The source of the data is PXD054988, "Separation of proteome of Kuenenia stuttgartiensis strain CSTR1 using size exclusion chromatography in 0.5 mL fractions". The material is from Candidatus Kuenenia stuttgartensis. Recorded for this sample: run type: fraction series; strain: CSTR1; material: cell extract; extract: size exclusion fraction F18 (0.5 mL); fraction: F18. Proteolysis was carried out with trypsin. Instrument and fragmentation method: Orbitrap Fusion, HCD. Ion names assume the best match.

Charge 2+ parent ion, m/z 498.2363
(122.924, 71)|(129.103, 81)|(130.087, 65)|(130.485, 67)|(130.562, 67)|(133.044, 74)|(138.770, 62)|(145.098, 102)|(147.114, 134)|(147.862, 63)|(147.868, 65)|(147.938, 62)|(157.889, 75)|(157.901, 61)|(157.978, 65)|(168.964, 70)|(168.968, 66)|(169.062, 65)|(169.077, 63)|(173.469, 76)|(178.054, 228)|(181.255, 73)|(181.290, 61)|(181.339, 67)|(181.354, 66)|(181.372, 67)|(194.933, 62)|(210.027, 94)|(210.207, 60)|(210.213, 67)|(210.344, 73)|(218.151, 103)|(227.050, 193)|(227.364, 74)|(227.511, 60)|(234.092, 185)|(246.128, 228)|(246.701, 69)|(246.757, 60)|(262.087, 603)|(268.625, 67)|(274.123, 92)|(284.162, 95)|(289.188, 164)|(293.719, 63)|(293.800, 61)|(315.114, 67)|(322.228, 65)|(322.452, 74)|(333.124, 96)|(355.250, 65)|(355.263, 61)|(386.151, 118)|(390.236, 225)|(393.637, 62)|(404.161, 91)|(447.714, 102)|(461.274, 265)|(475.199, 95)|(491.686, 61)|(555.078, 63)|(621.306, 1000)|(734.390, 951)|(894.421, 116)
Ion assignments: 147.114 (y1 +K) | 218.151 (y2 +A) | 289.188 (y3 +A) | 390.236 (y4 +T) | 461.274 (y5 +A) | 621.306 (y6 +C[+57.0215]) | 734.390 (y7 +I) | 894.421 (y8 +C[+57.0215]) | 447.714 (y8^2+) | 262.087 (b2 +TC[+57.0215]) | 129.103 (y1-18) | 130.087 (y1-17) | 234.092 (a2) | 246.128 (int(C[+57.0215]I-28)) | 274.123 (int(C[+57.0215]I)) | 315.114 (int(C[+57.0215]AT-18)) | 333.124 (int(C[+57.0215]AT)) | 404.161 (int(C[+57.0215]ATA)) | 133.044 (C(cam) immonium)
Rank 1: TC[+57.0215]IC[+57.0215]ATAAK [0.99]
Modifications: carbamidomethylation on C2 and carbamidomethylation on C4 | Formula: C39H70N12O14S2 | Error: +0.5 ppm | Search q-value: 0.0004 | Precursor neutral mass: 994.458 Da | Residues the ladder does not order: none